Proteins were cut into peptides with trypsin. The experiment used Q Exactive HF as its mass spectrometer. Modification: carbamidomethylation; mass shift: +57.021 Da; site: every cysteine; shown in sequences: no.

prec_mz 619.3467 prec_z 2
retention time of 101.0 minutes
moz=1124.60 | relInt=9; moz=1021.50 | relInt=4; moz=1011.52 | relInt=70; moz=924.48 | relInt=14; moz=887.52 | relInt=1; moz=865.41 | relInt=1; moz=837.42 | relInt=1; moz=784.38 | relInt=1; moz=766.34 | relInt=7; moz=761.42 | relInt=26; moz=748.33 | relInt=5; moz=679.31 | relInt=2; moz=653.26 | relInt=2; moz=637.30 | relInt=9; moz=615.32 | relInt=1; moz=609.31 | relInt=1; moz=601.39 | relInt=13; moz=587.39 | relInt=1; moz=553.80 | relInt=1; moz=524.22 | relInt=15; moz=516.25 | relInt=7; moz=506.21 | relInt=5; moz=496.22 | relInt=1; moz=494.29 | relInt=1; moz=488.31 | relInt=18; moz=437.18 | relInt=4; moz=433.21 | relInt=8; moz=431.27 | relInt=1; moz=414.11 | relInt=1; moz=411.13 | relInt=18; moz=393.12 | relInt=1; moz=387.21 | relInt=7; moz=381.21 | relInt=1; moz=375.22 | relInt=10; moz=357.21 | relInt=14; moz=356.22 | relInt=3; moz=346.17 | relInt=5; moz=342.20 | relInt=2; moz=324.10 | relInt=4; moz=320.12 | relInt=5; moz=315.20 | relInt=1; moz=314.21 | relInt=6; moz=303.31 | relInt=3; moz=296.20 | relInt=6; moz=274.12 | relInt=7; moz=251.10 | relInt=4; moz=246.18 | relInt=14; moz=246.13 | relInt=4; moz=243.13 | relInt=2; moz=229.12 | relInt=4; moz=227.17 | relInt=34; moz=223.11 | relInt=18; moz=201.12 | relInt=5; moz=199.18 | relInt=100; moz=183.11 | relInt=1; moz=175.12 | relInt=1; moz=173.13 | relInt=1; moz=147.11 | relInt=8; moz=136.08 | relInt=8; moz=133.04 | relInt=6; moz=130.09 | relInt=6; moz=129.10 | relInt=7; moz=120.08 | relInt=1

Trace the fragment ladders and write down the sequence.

Converting the precursor at m/z 619.3467 (2+) to neutral mass gives 1236.679 Da.

With water plus a proton (19.018) as the starting point, the y ladder from the C-terminus reads:
y1 147.11: +128.09 = K
y2 246.18: +99.07 = V
y3 375.22: +129.04 = E
y4 488.31: +113.09 = L/I
y5 601.39: +113.08 = L/I
y6 761.42: +160.03 = C(+57.02)
y7 924.48: +163.06 = Y
y8 1011.52: +87.04 = S
y9 1124.60: +113.08 = L/I
Step from the last y ion to MH+: 113.09 = L/I

b series, read from the N-terminus, beginning at a proton (1.007):
b2 227.17: +226.16 = maybe L/I + L/I
b3 314.21: +87.04 = S
b5 637.30: +323.09 = a gap consistent with C(+57.02) + Y

Sequence matched: LLSYCIIEVK (theoretical mass 1236.679 Da). The mass differences alone cannot distinguish L from I.

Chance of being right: 99%
Fragment matches: 147.11 y1; 246.18 y2; 375.22 y3; 488.31 y4; 601.39 y5; 761.42 y6; 381.21 y6++; 924.48 y7; 1011.52 y8; 1124.60 y9; 227.17 b2; 314.21 b3; 637.30 b5; 129.10 y1-H2O; 130.09 y1-NH3; 357.21 y3-H2O; 553.80 y9-H2O++; 296.20 b3-H2O; 199.18 a2; 609.31 a5; 173.13 int(LS-CO); 183.11 int(LS-H2O); 201.12 int(LS); 223.11 int(SY-CO); 229.12 int(EV); 243.13 int(IE); 246.13 int(CI-CO); 251.10 int(SY); 274.12 int(CI); 324.10 int(YC); 342.20 int(IEV); 356.22 int(IIE); 387.21 int(CII); 393.12 int(SYC-H2O); 411.13 int(SYC); 437.18 int(YCI); 516.25 int(CIIE); 524.22 int(LSYC); 133.04 immonium C(cam); 136.08 immonium Y